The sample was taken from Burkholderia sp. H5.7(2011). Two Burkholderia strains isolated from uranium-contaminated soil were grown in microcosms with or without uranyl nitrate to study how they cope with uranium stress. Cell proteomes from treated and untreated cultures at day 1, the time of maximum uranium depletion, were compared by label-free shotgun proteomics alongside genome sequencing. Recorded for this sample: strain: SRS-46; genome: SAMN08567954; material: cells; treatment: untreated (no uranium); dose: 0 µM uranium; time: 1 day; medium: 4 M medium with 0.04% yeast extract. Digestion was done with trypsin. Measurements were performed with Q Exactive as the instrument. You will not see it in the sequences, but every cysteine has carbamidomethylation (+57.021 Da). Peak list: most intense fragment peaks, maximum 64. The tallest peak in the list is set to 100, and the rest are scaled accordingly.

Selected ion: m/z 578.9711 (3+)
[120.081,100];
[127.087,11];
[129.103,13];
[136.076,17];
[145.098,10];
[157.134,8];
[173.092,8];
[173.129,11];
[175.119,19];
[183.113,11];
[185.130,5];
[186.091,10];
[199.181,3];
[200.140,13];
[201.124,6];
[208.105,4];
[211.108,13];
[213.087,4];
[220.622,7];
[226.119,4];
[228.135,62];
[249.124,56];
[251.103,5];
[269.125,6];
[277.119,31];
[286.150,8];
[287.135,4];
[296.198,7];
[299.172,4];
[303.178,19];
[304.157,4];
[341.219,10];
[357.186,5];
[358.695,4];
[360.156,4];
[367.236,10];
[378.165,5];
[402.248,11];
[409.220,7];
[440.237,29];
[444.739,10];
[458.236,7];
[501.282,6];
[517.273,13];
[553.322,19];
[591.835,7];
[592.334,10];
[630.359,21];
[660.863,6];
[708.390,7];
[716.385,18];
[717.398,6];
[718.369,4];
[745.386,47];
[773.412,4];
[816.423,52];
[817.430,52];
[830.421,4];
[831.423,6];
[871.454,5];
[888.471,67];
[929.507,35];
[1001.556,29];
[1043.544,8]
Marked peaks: 175.119: y1 +R, 303.178: y3 +GA, 440.237: y4 +H, 220.622: y4++, 553.322: y5 +L, 716.385: y6 +Y, 358.695: y6++, 817.430: y7 +T, 409.220: y7++, 888.471: y8 +A, 444.739: y8++, 1001.556: y9 +I, 501.282: y9++, 277.119: b2 +FE, 378.165: b3 +T, 286.150: y3-NH3, 360.156: b3-H2O, 249.124: a2, 145.098: int. TA-CO, 157.134: int. IA-CO, 173.092: int. TA, 185.130: int. IA, 269.125: int. TAN-H2O, 287.135: int. TAN, 357.186: int. ANK(+43.01), 458.236: int. TANK(+43.01), 120.081: imm. F, 136.076: imm. Y
ID: FETANK(+43.01)IATYLHGAR
Probability: 0.90
PTMs: carbamylation on K6
Calculated mass: 1733.8849 Da
Observed mass: 1733.891 Da